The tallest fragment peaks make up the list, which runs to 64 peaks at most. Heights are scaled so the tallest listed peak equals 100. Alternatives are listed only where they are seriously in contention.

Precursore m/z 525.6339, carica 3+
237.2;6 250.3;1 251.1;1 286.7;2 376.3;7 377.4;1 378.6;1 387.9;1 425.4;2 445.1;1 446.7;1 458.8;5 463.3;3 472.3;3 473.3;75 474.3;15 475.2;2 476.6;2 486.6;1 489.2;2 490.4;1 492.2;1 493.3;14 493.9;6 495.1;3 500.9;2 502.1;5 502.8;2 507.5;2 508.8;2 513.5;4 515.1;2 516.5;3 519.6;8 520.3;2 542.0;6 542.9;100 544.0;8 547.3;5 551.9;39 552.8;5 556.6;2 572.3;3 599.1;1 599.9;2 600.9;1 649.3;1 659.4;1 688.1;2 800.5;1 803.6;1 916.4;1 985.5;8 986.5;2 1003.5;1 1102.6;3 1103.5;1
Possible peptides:
1) [TMT6plex]-M[Oxidation]PDVDISVPK[TMT6plex] (high)
Modified residues: a TMT 6/10/11-plex tag on the N-terminus, oxidation on M1 and a TMT 6/10/11-plex tag on K10
Neutral mass: 1573.880 Da
Peak assignments: 542.9 (b8-H2O^2); 473.3 (y2); 493.3 (b7-H2O^2); 985.5 (b7-H2O); 376.3 (y1); 237.2 (y2^2); 502.1 (b7^2); 458.8 (b6^2); 1102.6 (b8); 572.3 (y3); 286.7 (y3^2); 377.4 (y1 M+1); 1103.5 (b8 M+1)

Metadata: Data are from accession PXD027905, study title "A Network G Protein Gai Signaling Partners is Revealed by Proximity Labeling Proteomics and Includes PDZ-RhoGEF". Sampled organism(s): Homo sapiens. Digest: trypsin. For these measurements the instrument was Orbitrap Fusion and fragmentation was done by CID. Fragments were measured at unit resolution, so match them within 0.5 m/z.